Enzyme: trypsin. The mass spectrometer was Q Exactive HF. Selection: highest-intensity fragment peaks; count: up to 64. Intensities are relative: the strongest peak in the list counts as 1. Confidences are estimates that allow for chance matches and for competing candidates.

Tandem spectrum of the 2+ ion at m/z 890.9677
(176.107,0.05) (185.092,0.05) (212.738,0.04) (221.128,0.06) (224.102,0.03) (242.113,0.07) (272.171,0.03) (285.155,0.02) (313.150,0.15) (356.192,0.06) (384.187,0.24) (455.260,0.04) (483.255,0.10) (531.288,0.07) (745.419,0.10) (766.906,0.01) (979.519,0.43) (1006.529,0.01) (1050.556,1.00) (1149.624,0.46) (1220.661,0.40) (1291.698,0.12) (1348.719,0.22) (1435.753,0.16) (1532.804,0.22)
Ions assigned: y2 = 272.17, y5 = 531.29, y7 = 745.42, y9 = 979.52, y10 = 1050.56, y11 = 1149.62, y12 = 1220.66, y13 = 1291.70, y14 = 1348.72, y15 = 1435.75, y16 = 1532.80, y16++ = 766.91, y3-NH3 = 356.19, a2 = 221.13, PS internal = 185.09, PSG-H2O internal = 224.10, PSG internal = 242.11, PSGA internal = 313.15, PSGAA internal = 384.19, PSGAAV internal = 483.26
Top candidate: FTPSGAAVASFTIASTPR - high, 99%
PTMs: none; Share of listed intensity explained: 96%; Bonds covered: 11 of 17; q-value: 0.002; Precursor neutral mass: 1779.921 Da; Order not shown by the fragments: F1-T2, S10-F11, T12-I13, A14-T16, P17-R18